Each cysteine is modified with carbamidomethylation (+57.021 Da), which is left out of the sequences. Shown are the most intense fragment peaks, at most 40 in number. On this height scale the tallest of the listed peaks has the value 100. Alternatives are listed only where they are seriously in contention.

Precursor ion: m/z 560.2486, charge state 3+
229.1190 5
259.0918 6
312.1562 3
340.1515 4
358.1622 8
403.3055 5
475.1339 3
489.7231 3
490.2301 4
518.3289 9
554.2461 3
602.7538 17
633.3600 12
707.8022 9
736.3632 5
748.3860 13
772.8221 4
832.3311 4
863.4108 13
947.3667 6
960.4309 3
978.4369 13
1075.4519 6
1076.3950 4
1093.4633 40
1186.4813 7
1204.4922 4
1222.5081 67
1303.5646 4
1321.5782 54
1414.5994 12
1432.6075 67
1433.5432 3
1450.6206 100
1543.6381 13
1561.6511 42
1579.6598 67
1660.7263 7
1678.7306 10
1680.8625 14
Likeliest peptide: VEEVEDDDDDDKKK
Confidence in the match: 99%
Modifications: none
Molecular formula: C67H107N17O33
Matched intensity: 86%
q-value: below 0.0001
Neutral mass: 1677.724 Da
Annotated peaks: 229.1190 b2, 259.0918 int(EE), 340.1515 b3-H2O, 358.1622 b3, 403.3055 y3, 475.1339 int(EDDD), 489.7231 y8^2+, 518.3289 y4, 554.2461 p-H2O^3+, 602.7538 y10-H2O^2+, 633.3600 y5, 748.3860 y6, 863.4108 y7, 960.4309 y8-H2O, 978.4369 y8, 1075.4519 y9-H2O, 1093.4633 y9, 1204.4922 y10-H2O, 1222.5081 y10, 1303.5646 y11-H2O, 1321.5782 y11, 1432.6075 y12-H2O, 1450.6206 y12, 1561.6511 y13-H2O, 1579.6598 y13, 1678.7306 p

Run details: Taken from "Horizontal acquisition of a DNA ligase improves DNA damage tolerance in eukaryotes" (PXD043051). The sample was prepared from Adineta vaga. The protease used was trypsin. The instrument was timsTOF Pro.